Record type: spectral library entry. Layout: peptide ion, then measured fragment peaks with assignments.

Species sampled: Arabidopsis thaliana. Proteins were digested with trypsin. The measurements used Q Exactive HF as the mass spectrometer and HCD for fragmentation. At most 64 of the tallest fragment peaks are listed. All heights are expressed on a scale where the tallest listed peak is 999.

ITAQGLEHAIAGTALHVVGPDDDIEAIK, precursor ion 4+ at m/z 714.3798
110.072   630 = imm(H)
129.102   161 = y1-H2O
142.123   301
145.097   82
147.113   163 = y1
152.107   80
187.144   999 = a2
197.128   354 = b2-H2O
200.103   104 = internal AQ
215.139   787 = b2
237.134   77 = internal HV
260.197   114 = y2
268.166   226 = b3-H2O
331.233   135 = y3
460.279   82 = y4
461.242   105 = b9++
508.253   86 = y9++
564.733   91
565.233   182
573.365   127 = y5
586.315   148
592.256   174
621.773   328
635.849   118
636.335   92
641.832   83
648.799   229
650.350   93
678.312   256
685.864   405
704.359   169 = y13++
705.343   172
707.348   85
722.395   80
735.397   319
736.388   300
737.372   79
749.419   86
784.929   185
785.919   261
803.411   84 = y7
813.457   85
814.433   226 = y24+++
835.454   168
851.441   204
857.126   83 = y25+++
875.463   132 = y17++
880.797   655 = y26+++
908.811   80
910.972   211 = y18++
914.478   590 = y27+++
921.482   100 = b9
967.510   120 = y19++
1003.035   90 = y20++
1015.495   328 = y9
1034.516   100
1071.571   98 = y21++
1072.516   750 = y10
1171.584   769 = y11
1173.574   87
1233.662   133
1234.644   77
1270.654   249 = y12
1334.711   97 = b14
Probability correct: 99%

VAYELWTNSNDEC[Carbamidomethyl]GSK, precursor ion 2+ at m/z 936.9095
110.072   76
129.102   36 = y1-H2O
130.065   34
130.087   32 = y1-NH3
136.076   643 = imm(Y)
143.118   89 = a2
147.113   37 = y1
159.091   120 = imm(W)
171.113   155 = b2
175.119   62
207.112   81 = internal AY-CO
234.145   30 = y2
235.107   163 = internal AY
243.133   71 = internal EL
253.092   70
265.118   114 = internal YE-CO
289.154   116
291.167   162 = y3
293.113   559 = internal YE
300.168   108 = internal LW
301.967   160
334.176   323 = b3
342.202   71
364.150   335 = internal AYE
395.229   31
406.197   313 = internal YEL
413.241   131
418.197   30
435.224   124 = a4
451.199   280 = y4
463.219   512 = b4
477.234   381 = internal AYEL
531.284   143
548.310   238 = a5
550.233   129
568.234   101
576.300   294 = b5
580.236   163 = y5
663.315   113
681.320   126
695.268   89 = y6
717.359   33
734.377   42
752.353   193
762.388   177 = b6
809.309   119 = y7
863.432   35 = b7
896.341   302 = y8
993.353   74 = y9-NH3
994.371   32
1010.385   475 = y9
1093.419   88 = y10-H2O
1094.408   121 = y10-NH3
1111.434   999 = y10
1124.596   309
1195.632   205
1280.487   119 = y11-NH3
1297.513   798 = y11
1308.724   166
1393.561   34 = y12-NH3
1410.594   256 = y12
1412.604   74
1539.623   39 = y13
1540.648   32
Probability correct: 99%

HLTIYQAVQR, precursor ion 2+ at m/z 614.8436
110.072   682 = imm(H)
120.081   247
129.102   157
131.207   72
136.076   424 = imm(Y)
138.055   72
147.113   63
166.086   159
171.149   146
175.120   152 = y1
175.827   59
201.122   107
209.662   378
209.685   201
219.113   341
223.156   762 = a2
232.141   81
251.150   999 = b2
267.115   400
295.109   103
302.069   90
302.102   197
303.176   82 = y2
307.142   90
394.178   64
400.162   74
479.679   88
490.225   71
496.192   71
605.419   77
605.847   205 = prec-H2O++
606.336   79 = prec-NH3++
726.265   69
758.336   140
760.344   76
762.310   72
764.410   218 = y6
833.386   143
843.342   92
877.485   79 = y7
978.537   920 = y8
1091.626   257 = y9
Probability correct: 99%

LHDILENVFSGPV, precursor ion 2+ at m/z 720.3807
102.056   18 = imm(E)
110.072   42 = imm(H)
116.071   10
117.064   10
120.081   171 = imm(F)
127.087   65 = internal GP-CO
129.103   56
136.076   56
147.112   18
155.081   170 = internal GP
166.062   11
169.134   65
175.119   14
185.164   10
201.088   14
201.124   22
215.115   24
215.139   999 = y2
226.155   13
231.113   19
235.148   11
242.114   41 = internal SGP
249.124   39
251.150   46 = b2
254.150   20 = y3-H2O
259.107   13
272.161   321 = y3
277.119   13
301.970   107
313.187   46
341.181   15 = y4-H2O
359.193   114 = y4
366.176   89 = b3
388.152   22
451.266   11 = a4
453.757   16
459.184   12
460.271   12
479.261   83 = b4
488.250   20 = y5-H2O
506.261   59 = y5
592.345   72 = b5
608.305   16
679.362   12
718.383   12
754.813   12
821.412   21
835.432   121 = b7
890.471   13
891.465   15
906.502   14 = a8
916.495   11 = b8-H2O
917.474   22 = b8-NH3
934.502   258 = b8
961.495   23 = y9
1064.550   19 = b9-NH3
1081.564   103 = b9
1150.595   22 = b10-H2O
1162.599   12
1168.598   57 = b10
1207.607   51 = b11-H2O
1225.630   93 = b11
Probability correct: 99%

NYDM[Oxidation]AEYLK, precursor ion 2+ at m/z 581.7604
102.055   48 = imm(E)
103.119   25
110.071   234
115.293   22
120.081   169
129.103   171 = y1-H2O
130.086   132 = y1-NH3
136.076   999 = imm(Y)
136.085   25
143.118   60
146.060   94
147.113   294 = y1
150.519   22
156.077   28
175.119   57
201.125   36
207.114   44
209.139   28
213.085   24
214.086   208
226.083   27
229.118   36
231.114   33
233.092   202
244.093   29
250.118   537 = a2
251.102   160 = internal YD-CO
259.074   31
260.196   48 = y2
261.087   49 = b2-NH3
265.118   45
278.113   59 = b2
279.098   158 = internal YD
290.146   29
301.962   215
338.182   36
379.203   42
408.137   35
423.263   48 = y3
431.164   27
490.232   28
550.256   34
552.306   28 = y4
579.321   32
609.301   30
623.333   51 = y5
706.375   32 = y6-CH4SO
754.352   38
764.398   36
770.381   58 = y6
819.380   38
821.404   165 = y7-CH4SO
869.389   151
883.401   40
885.400   208 = y7
934.427   34
935.418   28
994.446   56
998.410   45 = b8-H2O
999.407   52 = b8-H2O isotope
1049.448   30
1058.449   155
Probability correct: 99%